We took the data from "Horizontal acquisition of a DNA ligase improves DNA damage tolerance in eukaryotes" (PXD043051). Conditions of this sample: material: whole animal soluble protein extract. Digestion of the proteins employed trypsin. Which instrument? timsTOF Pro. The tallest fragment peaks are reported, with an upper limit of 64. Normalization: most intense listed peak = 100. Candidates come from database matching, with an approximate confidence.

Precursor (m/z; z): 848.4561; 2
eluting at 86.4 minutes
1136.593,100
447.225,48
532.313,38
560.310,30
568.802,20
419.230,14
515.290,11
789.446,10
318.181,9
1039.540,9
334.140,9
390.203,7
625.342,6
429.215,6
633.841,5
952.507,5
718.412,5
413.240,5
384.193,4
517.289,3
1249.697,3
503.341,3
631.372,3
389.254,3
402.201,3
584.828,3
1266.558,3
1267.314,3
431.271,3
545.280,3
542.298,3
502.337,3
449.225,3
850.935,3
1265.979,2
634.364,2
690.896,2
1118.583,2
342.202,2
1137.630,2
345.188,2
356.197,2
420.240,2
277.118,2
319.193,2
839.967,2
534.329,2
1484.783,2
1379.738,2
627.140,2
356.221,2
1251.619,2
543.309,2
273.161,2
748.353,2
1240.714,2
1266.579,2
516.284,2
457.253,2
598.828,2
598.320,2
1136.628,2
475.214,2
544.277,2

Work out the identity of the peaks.
mz,ion
389.254,y3
502.337,y4
631.372,y5
718.412,y6
789.446,y7
952.507,y8
1039.540,y9
1136.593,y10
568.802,y10^2+
1249.697,y11
625.342,y11^2+
318.181,b3
447.225,b4
560.310,b5
1118.583,y10-18
429.215,b4-18
542.298,b5-18
419.230,a4
532.313,a5
277.118,internal FE
334.140,internal GFE
356.221,internal EIL
390.203,internal FEI

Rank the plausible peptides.
LGFEIPSYASEILTR
Match probability: 0.99
Close rivals: none found

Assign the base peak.
m/z 1136.593: y10, the last 10 residues (PSYASEILTR), charge 1+.

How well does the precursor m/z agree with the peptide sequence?
Calculated m/z: 848.4512; error: +5.7 ppm.